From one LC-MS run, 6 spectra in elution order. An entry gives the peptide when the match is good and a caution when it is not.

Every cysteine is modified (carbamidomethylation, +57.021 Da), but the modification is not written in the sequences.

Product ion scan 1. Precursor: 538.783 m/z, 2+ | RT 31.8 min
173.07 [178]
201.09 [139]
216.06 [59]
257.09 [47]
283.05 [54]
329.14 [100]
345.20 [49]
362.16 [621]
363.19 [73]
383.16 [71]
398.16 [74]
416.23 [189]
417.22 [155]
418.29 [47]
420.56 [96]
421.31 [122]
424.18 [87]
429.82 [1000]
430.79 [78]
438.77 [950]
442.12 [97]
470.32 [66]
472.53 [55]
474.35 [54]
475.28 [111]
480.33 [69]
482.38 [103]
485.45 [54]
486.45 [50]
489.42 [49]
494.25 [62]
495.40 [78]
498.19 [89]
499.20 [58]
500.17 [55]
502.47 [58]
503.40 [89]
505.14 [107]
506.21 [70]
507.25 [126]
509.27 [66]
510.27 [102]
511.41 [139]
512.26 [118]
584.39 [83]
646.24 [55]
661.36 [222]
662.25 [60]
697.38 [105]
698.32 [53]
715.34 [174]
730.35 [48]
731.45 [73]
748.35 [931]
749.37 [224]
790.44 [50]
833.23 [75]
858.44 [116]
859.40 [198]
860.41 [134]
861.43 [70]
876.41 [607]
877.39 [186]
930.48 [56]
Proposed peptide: SLQSEGLSQK - near certain
Assignments: [(429.82, "y8-H2O 2+"), (438.77, "y8 2+"), (748.35, "y7"), (362.16, "y3"), (876.41, "y8"), (749.37, "y7 isotope"), (661.36, "y6"), (859.40, "y8-NH3"), (416.23, "b4"), (877.39, "y8 isotope"), (173.07, "a2"), (715.34, "b7"), (201.09, "b2"), (860.41, "y8-NH3 isotope"), (858.44, "y8-H2O"), (475.28, "y4"), (697.38, "b7-H2O"), (329.14, "b3"), (495.40, "y9 2+"), (398.16, "b4-H2O"), (363.19, "y3 isotope"), (662.25, "y6 isotope"), (930.48, "b9"), (345.20, "y3-NH3"), (730.35, "y7-H2O"), (257.09, "y2-H2O")]

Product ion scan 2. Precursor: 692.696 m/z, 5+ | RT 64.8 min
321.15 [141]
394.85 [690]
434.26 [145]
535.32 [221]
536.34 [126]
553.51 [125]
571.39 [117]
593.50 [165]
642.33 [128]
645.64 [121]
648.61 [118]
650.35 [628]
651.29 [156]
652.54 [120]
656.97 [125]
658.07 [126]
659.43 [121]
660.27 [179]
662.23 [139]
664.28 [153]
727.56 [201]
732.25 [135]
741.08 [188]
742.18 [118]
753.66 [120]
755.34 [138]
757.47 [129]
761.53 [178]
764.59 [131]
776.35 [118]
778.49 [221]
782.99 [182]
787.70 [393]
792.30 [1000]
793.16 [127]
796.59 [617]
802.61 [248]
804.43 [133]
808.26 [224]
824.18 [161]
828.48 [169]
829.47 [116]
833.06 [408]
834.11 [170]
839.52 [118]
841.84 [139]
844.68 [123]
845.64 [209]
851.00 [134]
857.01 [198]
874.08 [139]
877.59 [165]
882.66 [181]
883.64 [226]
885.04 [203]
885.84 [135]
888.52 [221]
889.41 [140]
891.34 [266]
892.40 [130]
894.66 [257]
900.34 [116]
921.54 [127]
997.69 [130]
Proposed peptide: not identified

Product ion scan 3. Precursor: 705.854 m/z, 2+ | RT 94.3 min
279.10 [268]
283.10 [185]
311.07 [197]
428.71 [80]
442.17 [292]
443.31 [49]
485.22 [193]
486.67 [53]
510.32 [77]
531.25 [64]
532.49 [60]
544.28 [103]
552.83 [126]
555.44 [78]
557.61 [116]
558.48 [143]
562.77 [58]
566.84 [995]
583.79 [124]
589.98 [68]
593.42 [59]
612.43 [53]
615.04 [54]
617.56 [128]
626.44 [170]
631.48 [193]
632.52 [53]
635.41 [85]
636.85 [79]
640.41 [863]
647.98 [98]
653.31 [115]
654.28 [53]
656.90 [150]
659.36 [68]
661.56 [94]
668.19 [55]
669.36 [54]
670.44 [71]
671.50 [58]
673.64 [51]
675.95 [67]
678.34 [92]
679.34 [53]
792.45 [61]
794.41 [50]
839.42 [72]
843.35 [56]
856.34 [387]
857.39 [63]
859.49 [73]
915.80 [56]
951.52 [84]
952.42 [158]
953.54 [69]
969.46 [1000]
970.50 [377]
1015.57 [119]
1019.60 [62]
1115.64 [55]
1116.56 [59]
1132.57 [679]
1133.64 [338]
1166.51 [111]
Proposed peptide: no confident match

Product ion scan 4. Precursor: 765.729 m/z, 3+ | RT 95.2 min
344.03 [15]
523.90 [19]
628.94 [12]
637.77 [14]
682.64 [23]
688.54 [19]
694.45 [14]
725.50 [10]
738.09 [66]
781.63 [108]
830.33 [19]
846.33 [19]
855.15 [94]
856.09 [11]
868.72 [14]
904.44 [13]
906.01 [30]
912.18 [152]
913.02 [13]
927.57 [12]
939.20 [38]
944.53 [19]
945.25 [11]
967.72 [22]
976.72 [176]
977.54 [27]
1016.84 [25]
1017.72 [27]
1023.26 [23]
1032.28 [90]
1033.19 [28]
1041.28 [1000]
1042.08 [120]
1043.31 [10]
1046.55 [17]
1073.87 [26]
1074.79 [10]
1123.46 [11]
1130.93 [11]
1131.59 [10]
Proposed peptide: TIEENFSSIQEISNDLISKK - near certain
Assignments: [(1041.28, "y18 2+"), (976.72, "y17 2+"), (912.18, "y16 2+"), (781.63, "y14 2+"), (855.15, "y15 2+"), (1032.28, "y18-H2O 2+"), (738.09, "y13 2+"), (1017.72, "y9")]

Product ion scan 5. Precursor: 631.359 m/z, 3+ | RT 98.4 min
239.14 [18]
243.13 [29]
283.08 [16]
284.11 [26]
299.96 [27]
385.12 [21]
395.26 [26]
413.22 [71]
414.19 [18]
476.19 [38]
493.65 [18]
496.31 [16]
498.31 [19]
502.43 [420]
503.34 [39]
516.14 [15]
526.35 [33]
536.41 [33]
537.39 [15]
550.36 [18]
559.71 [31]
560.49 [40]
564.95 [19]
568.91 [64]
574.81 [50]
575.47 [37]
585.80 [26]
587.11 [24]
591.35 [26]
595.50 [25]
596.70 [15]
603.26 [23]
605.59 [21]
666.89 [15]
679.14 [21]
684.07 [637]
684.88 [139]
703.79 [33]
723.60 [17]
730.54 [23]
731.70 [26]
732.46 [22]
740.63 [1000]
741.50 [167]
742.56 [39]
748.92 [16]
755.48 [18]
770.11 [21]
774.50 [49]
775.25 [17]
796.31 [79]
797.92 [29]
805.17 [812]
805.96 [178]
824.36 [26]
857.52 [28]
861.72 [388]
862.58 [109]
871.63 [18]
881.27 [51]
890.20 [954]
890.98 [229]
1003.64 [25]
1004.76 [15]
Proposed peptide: IGLELTFDPVRDIYLK - very likely
Assignments: [(740.63, "y12 2+"), (890.20, "y15 2+"), (805.17, "y13 2+"), (684.07, "y11 2+"), (502.43, "y8 2+"), (861.72, "y14 2+"), (413.22, "b4"), (774.50, "b7"), (526.35, "b5"), (536.41, "y4"), (284.11, "b3"), (1003.64, "y8"), (679.14, "b12 2+"), (414.19, "b4 isotope"), (1004.76, "y8 isotope"), (537.39, "y4 isotope")]

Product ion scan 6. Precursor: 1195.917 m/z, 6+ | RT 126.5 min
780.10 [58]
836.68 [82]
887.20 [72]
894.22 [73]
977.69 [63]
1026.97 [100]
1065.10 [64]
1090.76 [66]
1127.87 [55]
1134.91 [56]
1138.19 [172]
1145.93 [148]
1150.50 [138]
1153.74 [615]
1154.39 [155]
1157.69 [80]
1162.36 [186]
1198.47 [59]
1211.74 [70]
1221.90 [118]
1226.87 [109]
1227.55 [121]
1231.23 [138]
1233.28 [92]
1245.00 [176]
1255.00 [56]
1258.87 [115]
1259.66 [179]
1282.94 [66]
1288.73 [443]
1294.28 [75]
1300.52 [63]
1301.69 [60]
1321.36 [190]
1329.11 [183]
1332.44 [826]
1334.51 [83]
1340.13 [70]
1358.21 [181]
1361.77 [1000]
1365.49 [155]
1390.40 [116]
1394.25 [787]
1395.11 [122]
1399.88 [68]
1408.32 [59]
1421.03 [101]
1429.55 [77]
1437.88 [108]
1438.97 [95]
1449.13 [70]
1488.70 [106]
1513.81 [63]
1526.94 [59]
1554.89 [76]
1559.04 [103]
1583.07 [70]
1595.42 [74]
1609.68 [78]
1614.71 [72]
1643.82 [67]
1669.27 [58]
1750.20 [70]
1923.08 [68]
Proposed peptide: no confident match

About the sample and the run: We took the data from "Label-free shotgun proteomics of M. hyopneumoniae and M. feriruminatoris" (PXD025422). The study's record names Mesomycoplasma hyopneumoniae 232 and Mycoplasma feriruminatoris. The sample: strain: 232; material: cells; medium: Hayflick medium without glucose with 0.5% sodium pyruvate; time: 48 h growth. Proteins were cut into peptides with trypsin. Acquired on LTQ Orbitrap Velos with CID. MS2 resolution: low (0.5 m/z tolerance).